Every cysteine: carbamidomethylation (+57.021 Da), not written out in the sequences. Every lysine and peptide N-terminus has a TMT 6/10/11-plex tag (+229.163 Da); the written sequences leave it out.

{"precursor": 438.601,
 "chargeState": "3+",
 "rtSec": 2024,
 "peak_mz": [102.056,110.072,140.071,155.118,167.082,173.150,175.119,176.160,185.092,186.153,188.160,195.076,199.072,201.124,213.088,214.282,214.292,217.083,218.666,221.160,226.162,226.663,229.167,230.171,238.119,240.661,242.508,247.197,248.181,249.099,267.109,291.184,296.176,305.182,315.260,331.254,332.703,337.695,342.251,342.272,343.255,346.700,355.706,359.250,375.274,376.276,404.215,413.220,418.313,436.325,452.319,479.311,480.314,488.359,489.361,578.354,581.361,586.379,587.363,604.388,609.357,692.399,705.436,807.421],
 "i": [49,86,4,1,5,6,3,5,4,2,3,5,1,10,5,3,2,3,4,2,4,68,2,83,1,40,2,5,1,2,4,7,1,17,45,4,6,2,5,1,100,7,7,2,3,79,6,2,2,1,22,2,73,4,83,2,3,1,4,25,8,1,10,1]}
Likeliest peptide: HLEESIK
Match confidence: 0.80
Other candidates: LHEESIK, 0.05; anything else, 0.15
The order of two neighbouring residues is in doubt.
Observed mass: 1312.781 Da
Peak assignments for the first candidate:
110.07	imm. H
230.17	whole tag
489.36	y2
376.28	y1
480.31	b2
102.06	imm. E
240.66	b2 2+
452.32	a2
305.18	b3 2+
705.44	y4
201.12	internal SI
609.36	b3
404.22	b5-H2O 2+
217.08	internal ES
581.36	a3
359.25	y1-NH3
413.22	b5 2+
296.18	b3-H2O 2+
199.07	internal ES-H2O
807.42	b5-H2O

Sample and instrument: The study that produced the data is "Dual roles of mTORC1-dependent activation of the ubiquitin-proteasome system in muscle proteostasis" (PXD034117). Species sampled: Mus musculus. Conditions of this sample: material: skeletal muscle. The digest was prepared with trypsin. Measured on Q Exactive HF.